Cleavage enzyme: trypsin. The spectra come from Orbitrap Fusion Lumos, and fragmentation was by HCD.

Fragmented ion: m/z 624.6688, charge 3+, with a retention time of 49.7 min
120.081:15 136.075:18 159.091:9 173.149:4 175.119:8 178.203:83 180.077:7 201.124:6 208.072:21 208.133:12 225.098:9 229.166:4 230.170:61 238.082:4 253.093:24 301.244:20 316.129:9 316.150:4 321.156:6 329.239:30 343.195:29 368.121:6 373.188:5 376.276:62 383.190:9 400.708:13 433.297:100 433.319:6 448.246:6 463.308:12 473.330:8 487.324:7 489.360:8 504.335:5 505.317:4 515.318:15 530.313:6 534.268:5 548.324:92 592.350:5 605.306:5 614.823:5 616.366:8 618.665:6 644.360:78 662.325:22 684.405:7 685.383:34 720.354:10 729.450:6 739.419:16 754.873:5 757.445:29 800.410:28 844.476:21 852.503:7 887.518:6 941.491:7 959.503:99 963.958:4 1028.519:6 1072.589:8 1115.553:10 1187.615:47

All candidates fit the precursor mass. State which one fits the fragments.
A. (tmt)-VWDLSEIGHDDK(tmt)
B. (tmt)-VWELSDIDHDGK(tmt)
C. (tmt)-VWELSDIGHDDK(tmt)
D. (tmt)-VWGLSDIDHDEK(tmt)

B: (tmt)-VWELSDIDHDGK(tmt). The counts of b and y ions that match are 7 for A, 19 for B, 13 for C and 4 for D.

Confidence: very high
Fragment annotation: 433.297 y2; 959.503 b6; 548.324 y3; 644.360 b3; 376.276 y1; 230.170 whole tag; 1187.615 b8; 685.383 y4; 329.239 b1; 757.445 b4; 343.195 y4(2+); 800.410 y5; 253.093 internal DH; 844.476 b5; 301.244 a1; 515.318 b2; 400.708 y5(2+); 1115.553 y8; 720.354 b10(2+); 159.091 imm. W; 225.098 internal DH-CO; 316.129 internal WE; 1072.589 b7; 616.366 a3; 941.491 b6-H2O; 487.324 a2; 618.665 precursor-H2O(3+); 1028.519 y7; 448.246 y6-H2O(2+); 368.121 internal DHD; 201.124 internal LS; 530.313 y3-H2O; 729.450 a4; 614.823 y9(2+); 316.150 internal LSD